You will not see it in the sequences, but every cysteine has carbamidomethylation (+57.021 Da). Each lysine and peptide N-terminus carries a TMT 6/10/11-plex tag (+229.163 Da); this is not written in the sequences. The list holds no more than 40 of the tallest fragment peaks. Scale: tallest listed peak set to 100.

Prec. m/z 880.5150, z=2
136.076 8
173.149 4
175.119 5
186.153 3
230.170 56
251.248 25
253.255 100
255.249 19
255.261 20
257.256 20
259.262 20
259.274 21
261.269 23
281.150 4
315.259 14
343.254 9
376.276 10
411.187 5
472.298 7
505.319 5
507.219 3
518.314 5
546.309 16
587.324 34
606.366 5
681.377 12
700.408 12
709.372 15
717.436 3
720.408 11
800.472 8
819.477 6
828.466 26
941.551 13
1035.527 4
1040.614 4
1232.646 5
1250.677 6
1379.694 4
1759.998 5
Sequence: IEDLQLVNTEK (confidence 0.99)
Monoisotopic mass: 1759.0133 Da; Precursor mass error: +1.2 ppm; Backbone bonds with an ion: 10 of 10; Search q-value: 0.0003; Protein: 26S proteasome regulatory subunit T6 (MGAL_10B071667, A0A8B6D762); Organism: Mytilus galloprovincialis; Neutral mass: 1759.015 Da
Annotated peaks:
136.076 8 none
173.149 4 none
175.119 5 none
186.153 3 none
230.170 56 whole tag
251.248 25 none
253.255 100 none
255.249 19 none
255.261 20 none
257.256 20 none
259.262 20 none
259.274 21 none
261.269 23 none
281.150 4 none
315.259 14 a1
343.254 9 b1
376.276 10 y1
411.187 5 none
472.298 7 b2
505.319 5 y2
507.219 3 none
518.314 5 none
546.309 16 none
587.324 34 b3
606.366 5 y3
681.377 12 none
700.408 12 b4
709.372 15 none
717.436 3 none
720.408 11 y4
800.472 8 a5
819.477 6 y5
828.466 26 b5
941.551 13 b6
1035.527 4 none
1040.614 4 b7
1232.646 5 none
1250.677 6 none
1379.694 4 none
1759.998 5 none

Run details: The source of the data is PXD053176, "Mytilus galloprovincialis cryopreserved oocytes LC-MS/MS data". The sample derives from Mytilus galloprovincialis. Sample conditions: material: oocytes; multiplexed conditions: seawater control, DMSO 1.5 M, ethylene glycol 1.5 M, each cryoprotectant with flash freezing or monitored slow freezing; fraction: 4. Peptides were generated by digestion with trypsin. Instrument | LTQ Orbitrap Elite.